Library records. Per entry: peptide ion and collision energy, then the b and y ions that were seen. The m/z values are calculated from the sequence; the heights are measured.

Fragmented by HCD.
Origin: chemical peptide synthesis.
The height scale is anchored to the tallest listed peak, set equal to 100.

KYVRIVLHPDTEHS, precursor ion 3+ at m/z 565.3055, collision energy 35
106.050	19	y1
243.109	100	y2
274.171	2	b4++
292.166	3	b2
330.713	5	b5++
343.143	82	y6++
372.151	10	y3
380.247	15	b6++
391.234	1	b3
411.672	15	y7++
436.789	12	b7++
473.199	25	y4
505.319	75	b8++
547.335	10	b4
553.845	3	b9++
588.226	21	y5
611.359	19	b10++
652.341	1	y11++
660.419	5	b5
661.883	7	b11++
685.279	80	y6
701.875	5	y12++
726.404	33	b12++
759.488	17	b6
783.407	7	y13++
794.933	1	b13++
822.338	4	y7
872.572	56	b7
935.422	1	y8
1009.631	36	b8

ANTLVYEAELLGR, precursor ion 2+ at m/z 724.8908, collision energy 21
175.119	3	y1
186.087	9	b2
232.140	25	y2
287.135	23	b3
345.224	10	y3
400.219	26	b4
458.309	9	y4
475.751	1	y8++
499.287	31	b5
525.285	1	y9++
581.827	1	y10++
587.351	12	y5
632.351	5	y11++
658.388	19	y6
662.351	6	b6
689.372	1	y12++
787.431	24	y7
791.393	4	b7
862.430	3	b8
950.494	100	y8
991.473	4	b9
1049.563	52	y9
1104.557	5	b10
1162.647	11	y10
1217.641	4	b11
1263.694	6	y11
1274.663	1	b12

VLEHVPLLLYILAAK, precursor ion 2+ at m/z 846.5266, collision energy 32
147.113	7	y1
213.160	6	b2
218.150	7	y2
289.187	6	y3
342.202	2	b3
396.255	1	y7++
402.271	9	y4
479.261	57	b4
507.821	5	b9++
515.355	7	y5
578.330	39	b5
589.353	9	b10++
645.895	3	b11++
675.929	3	y12++
678.419	7	y6
740.450	3	y13++
791.503	4	y7
901.551	4	b8
904.587	3	y8
1014.635	14	b9
1114.723	100	y10
1177.698	13	b10
1213.792	11	y11
1290.782	4	b11
1350.851	3	y12
1474.903	2	b13

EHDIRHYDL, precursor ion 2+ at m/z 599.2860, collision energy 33
132.102	5	y1
247.129	7	y2
267.109	55	b2
382.136	25	b3
394.694	14	b6++
410.192	5	y3
476.225	7	b7++
533.739	40	b8++
534.765	45	y8++
547.251	11	y4
651.321	13	b5
703.352	23	y5
788.380	21	b6
816.436	43	y6
931.463	100	y7

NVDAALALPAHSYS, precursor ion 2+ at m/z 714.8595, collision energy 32
214.119	46	b2
269.113	1	y2
329.146	39	b3
356.145	1	y3
400.183	26	b4
471.220	24	b5
493.204	36	y4
564.241	5	y5
584.304	11	b6
655.341	9	b7
657.838	1	y13++
661.294	100	y6
768.425	2	b8
774.378	27	y7
845.415	21	y8
958.499	16	y9
1029.536	11	y10
1100.573	6	y11
1215.600	14	y12

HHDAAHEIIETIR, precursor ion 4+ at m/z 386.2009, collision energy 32
138.066	4	b2++
175.119	62	y1
275.125	9	b2
288.203	26	y2
335.146	56	b6++
389.251	38	y3
399.668	100	b7++
423.226	8	y11+++
456.210	17	b8++
505.785	6	y8++
518.293	26	y4
532.226	28	b5
631.377	5	y5
669.285	6	b6
798.328	7	b7